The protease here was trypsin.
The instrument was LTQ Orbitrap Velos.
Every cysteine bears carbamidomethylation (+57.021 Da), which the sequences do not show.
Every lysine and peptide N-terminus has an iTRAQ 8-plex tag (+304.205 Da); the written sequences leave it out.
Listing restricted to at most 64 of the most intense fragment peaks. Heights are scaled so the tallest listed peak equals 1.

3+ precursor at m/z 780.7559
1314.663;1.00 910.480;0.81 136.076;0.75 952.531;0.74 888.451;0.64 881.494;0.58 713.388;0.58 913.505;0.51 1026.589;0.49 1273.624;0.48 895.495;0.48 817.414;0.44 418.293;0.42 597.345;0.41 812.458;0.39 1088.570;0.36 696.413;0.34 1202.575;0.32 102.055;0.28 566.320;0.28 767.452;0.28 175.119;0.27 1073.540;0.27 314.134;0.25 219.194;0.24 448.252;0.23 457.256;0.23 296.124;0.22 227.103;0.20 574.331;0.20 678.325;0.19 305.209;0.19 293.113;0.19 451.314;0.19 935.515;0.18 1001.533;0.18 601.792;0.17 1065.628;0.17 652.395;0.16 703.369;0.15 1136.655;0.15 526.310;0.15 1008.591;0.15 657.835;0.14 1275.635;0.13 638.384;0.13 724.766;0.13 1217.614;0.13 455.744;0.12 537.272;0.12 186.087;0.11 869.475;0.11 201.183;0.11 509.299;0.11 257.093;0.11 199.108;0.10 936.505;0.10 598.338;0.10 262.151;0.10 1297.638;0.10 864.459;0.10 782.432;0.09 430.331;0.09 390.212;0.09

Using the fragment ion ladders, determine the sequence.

At charge 3+, a precursor m/z of 780.7559 gives a neutral mass of 2339.246 Da.

Reading from the C-terminal end, the y series starts at water plus a proton (19.018):
y1 175.119: +156.101 = R
y2 262.151: +87.032 = S
y3 390.212: +128.061 = Q
y5 574.331: +184.119 = maybe A + L/I; order not shown
y6 703.369: +129.038 = E
y7 817.414: +114.045 = N
y8 888.451: +71.037 = A
y9 1001.533: +113.082 = L/I
y10 1088.570: +87.037 = S
y11 1217.614: +129.044 = E
y12 1314.663: +97.049 = P
The gap from the last y ion to the whole peptide (MH+) is 1025.59, which corresponds to a gap, not read here

b ladder from the N-terminus, baseline proton = 1.007:
b2 509.299: +508.292 = maybe F + G, after taking off the terminal +304.21; order not shown
b3 566.320: +57.021 = G
b4 713.388: +147.068 = F
b5 812.458: +99.070 = V
b6 913.505: +101.047 = T
b7 1026.589: +113.084 = L/I

The steps fix {508.292}GFVTLPESLANE{184.119}QSR, where a mass stands for residues that they leave open. Each L may be isoleucine.

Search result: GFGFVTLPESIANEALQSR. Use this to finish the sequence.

508.292 = (itraq8)-GF (calculated 508.295)
184.119 = AL (calculated 184.121)
The whole peptide comes to 2339.243 Da, against 2339.246 measured.

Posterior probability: 99%
Annotated peaks: 175.119 y1; 262.151 y2; 390.212 y3; 574.331 y5; 703.369 y6; 817.414 y7; 888.451 y8; 1001.533 y9; 1088.570 y10; 1217.614 y11; 1314.663 y12; 657.835 y12(2+); 509.299 b2; 566.320 b3; 713.388 b4; 812.458 b5; 913.505 b6; 1026.589 b7; 1297.638 y12-17; 895.495 b6-18; 1008.591 b7-18; 296.124 int PES-18; 314.134 int PES; 102.055 imm(E); 305.209 tag ion